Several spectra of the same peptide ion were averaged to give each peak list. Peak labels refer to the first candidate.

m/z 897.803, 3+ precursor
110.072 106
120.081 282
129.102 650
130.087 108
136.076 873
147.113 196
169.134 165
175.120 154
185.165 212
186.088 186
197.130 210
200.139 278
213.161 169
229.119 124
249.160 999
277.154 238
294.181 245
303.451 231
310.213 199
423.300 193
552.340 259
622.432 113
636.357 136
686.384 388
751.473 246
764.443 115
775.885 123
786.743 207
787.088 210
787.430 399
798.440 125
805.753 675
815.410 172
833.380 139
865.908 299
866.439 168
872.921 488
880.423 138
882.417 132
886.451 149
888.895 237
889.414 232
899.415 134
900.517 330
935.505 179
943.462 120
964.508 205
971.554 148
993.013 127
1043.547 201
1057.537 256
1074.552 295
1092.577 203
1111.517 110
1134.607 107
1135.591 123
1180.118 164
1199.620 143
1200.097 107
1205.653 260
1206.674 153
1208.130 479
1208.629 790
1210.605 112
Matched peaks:
* 147.113 = y1 +K
* 294.181 = y2 +F
* 197.130 = y3++ +V
* 636.357 = y5 +GW
* 764.443 = y6 +K
* 964.508 = y8 +AE
* 1092.577 = y9 +Q
* 1205.653 = y10 +L
* 935.505 = y16++
* 993.013 = y17++ +D
* 1074.552 = y18++ +Y
* 786.743 = y20+++ +PI
* 1208.130 = y21++ +G
* 805.753 = y21+++
* 277.154 = b2 +YI
* 1199.620 = b21++
* 129.102 = y1-H2O
* 130.087 = y1-NH3
* 249.160 = a2
* 110.072 = imm(H)
* 120.081 = imm(F)
* 136.076 = imm(Y)
* 787.088 = y20+++ isotope
* 787.430 = y20+++ 2nd isotope
* 1206.674 = y10 isotope
* 1208.629 = y21++ isotope
Likeliest peptide: YIGPIYDHAQTQVLQAEKGWVFK 99%
Elemental formula: C127H187N31O34 | Theoretical neutral mass: 2690.3857 Da | Intensity explained: 54% | Order not fixed by the main ion series: Y1-I2, P4-I5, H8-V13, A16-E17, G19-W20

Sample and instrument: Origin (species): Escherichia coli. Ion dissociation was performed by HCD.